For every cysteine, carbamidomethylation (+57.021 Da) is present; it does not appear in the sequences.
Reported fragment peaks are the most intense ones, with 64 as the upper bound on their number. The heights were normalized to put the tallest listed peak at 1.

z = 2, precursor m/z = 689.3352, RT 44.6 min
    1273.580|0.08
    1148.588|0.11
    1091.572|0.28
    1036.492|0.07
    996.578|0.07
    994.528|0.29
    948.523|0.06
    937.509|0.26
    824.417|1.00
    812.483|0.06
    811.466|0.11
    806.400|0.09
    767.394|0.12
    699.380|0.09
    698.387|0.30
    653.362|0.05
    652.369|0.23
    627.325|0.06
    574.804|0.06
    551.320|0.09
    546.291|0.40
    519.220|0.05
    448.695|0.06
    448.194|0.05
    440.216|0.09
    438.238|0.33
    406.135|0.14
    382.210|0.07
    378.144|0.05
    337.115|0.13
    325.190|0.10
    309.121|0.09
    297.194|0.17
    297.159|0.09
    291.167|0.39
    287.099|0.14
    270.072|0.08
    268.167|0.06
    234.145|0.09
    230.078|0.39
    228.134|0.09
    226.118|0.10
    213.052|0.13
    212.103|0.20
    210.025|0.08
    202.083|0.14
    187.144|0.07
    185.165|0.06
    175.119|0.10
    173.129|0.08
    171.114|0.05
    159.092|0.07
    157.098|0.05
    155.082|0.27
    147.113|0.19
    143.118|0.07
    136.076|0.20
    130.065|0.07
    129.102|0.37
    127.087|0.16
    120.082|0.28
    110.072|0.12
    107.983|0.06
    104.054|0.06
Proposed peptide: NDGPGLGDTLFGSK (99%)
Mods: none
Formula: C59H92N16O22
Theoretical neutral mass: 1376.6572 Da
Precursor error: -1.0 ppm
Matched intensity: 69%
Bond coverage: 12 of 13
Observed mass: 1376.656 Da
Stretches of unproven order: N1-D2
Annotation:
120.082  immonium F
127.087  int GP-CO
129.102  y1-H2O
143.118  int GL-CO
147.113  y1
155.082  int GP
171.114  int GL
202.083  a2
212.103  int GPG
213.052  b2-NH3
228.134  int GLG
230.078  b2
234.145  y2
268.167  int PGL
270.072  b3-NH3
287.099  b3
291.167  y3
325.190  int GPGL
438.238  y4
440.216  int PGLGD
546.291  y11(2+)
551.320  y5
574.804  y12(2+)
652.369  y6
767.394  y7
806.400  y8-H2O
824.417  y8
937.509  y9
994.528  y10
1091.572  y11
1148.588  y12

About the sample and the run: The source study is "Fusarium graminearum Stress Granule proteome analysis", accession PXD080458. Sample species: Fusarium graminearum. Experimental condition: extract: stress granule-enriched fraction. Peptides were produced with trypsin as the protease. Instrument for these spectra: Q Exactive.